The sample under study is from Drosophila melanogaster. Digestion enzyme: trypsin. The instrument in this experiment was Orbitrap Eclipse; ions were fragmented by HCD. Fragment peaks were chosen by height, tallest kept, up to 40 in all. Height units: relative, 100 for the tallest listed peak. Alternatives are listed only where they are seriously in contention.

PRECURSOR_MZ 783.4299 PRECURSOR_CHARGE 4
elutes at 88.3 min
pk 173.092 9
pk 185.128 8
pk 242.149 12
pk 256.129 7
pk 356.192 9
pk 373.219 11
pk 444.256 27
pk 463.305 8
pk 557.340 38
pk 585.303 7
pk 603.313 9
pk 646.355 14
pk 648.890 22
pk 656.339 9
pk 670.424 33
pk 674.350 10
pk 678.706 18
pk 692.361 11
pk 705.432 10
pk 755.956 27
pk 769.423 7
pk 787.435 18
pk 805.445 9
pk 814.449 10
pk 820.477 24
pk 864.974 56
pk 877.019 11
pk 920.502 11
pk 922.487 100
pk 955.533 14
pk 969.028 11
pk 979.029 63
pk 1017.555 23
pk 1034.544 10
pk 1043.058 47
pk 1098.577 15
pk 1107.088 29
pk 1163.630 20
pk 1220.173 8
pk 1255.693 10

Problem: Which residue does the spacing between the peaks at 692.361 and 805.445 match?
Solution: Between the peaks lies a gap of 113.084, matching leucine or isoleucine (L/I), for which the residue mass is 113.084.

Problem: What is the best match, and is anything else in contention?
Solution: TATFSIAILQQIDTSIREC(+57.02)QALILAPTR 0.99

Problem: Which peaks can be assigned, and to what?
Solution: 173.092 is b2, 185.128 is int(IA), 242.149 is int(LQ), 256.129 is b3-H2O, 356.192 is y3-NH3, 373.219 is y3, 444.256 is y4, 557.340 is y5, 603.313 is b6-H2O, 670.424 is y6, 674.350 is b7-H2O, 692.361 is b7, 787.435 is b8-H2O, 805.445 is b8, 814.449 is y14++, 864.974 is y15++, 922.487 is y16++, 979.029 is y17++, 1034.544 is y18-NH3++, 1043.058 is y18++, 1098.577 is y19-NH3++, 1107.088 is y19++, 1163.630 is y20++, 1220.173 is y21++, 1255.693 is y22++

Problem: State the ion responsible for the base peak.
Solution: m/z 922.487 represents y16++, namely the last 16 residues (DTSIRECQALILAPTR), charge 2+.